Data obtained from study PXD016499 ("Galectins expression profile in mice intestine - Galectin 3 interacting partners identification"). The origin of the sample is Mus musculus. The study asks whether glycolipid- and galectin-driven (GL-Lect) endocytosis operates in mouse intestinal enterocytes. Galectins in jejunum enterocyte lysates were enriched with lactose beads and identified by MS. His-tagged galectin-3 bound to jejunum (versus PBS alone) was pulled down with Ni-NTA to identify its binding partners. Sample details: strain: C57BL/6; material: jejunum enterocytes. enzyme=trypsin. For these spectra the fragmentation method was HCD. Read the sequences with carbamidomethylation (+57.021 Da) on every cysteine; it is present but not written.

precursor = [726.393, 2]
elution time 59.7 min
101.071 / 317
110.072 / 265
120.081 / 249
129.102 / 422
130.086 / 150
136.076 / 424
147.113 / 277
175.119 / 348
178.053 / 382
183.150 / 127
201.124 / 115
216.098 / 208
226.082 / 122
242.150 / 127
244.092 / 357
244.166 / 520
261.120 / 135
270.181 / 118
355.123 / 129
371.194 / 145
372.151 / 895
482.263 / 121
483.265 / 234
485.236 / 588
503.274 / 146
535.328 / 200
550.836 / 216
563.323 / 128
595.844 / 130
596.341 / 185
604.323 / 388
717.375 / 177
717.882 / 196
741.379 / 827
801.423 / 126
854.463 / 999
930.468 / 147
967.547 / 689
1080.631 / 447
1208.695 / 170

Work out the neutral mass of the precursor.
That works out to 1450.771 Da: (m/z − 1.00728) × 2.

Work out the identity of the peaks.
854.46 -> y7, 372.15 -> b3, 741.38 -> y6, 967.55 -> y8, 485.24 -> b4, 1080.63 -> y9, 604.32 -> y5, 244.09 -> b2, 175.12 -> y1, 101.07 -> Q immonium, 110.07 -> H immonium, 216.10 -> a2, 717.88 -> prec-NH3++, 596.34 -> y10-NH3++, 1208.70 -> y10, 503.27 -> y4, 371.19 -> y6++, 595.84 -> y10-H2O++, 355.12 -> b3-NH3, 242.15 -> int QL, 226.08 -> b2-H2O

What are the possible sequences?
NEQLILHTAWAR (high)

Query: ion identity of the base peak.
Ion: y7. m/z: 854.463. Corresponds to the last 7 residues (LHTAWAR), charge 1+.

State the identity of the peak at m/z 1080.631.
The peak at m/z 1080.631 is y9: the last 9 residues (LILHTAWAR), charge 1+.

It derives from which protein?
Myosin XVB (Myo15b, I7HPW8), residues 2403 to 2414.